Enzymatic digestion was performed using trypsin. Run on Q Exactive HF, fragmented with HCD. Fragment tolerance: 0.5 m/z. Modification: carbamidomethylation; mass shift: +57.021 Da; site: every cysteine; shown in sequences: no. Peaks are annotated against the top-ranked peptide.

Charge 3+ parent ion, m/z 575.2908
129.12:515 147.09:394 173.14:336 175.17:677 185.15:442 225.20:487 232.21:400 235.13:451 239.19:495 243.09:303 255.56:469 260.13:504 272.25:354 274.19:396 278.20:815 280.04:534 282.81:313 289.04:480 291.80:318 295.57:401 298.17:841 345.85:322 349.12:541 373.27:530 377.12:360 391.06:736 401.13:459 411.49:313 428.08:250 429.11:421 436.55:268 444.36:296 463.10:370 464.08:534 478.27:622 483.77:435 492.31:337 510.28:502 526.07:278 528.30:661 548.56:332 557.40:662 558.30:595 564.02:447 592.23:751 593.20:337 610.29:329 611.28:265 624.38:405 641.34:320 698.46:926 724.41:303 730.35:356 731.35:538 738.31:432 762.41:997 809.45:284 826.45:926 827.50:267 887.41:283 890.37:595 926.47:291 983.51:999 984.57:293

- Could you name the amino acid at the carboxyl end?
  R = arginine.

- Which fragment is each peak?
  175.17 [y1] | 274.19 [y2] | 373.27 [y3] | 510.28 [y4] | 624.38 [y5] | 738.31 [y6] | 926.47 [y8] | 464.08 [y8^2+] | 983.51 [y9] | 444.36 [y12^3+] | 492.31 [y9^2+ or y4-H2O] | 984.57 [y9 M+1]

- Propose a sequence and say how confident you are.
  QQHSFIGSTNNHVVR 99%

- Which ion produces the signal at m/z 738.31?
  At m/z 738.31 the ion is y6, which denotes the last 6 residues (NNHVVR), charge 1+.

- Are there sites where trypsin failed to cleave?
  None.

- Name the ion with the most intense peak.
  m/z 983.51 is labelled y9, which refers to the last 9 residues (GSTNNHVVR), charge 1+.

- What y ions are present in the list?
  y1, y2, y3, y4, y5, y6, y8, y9 and y12.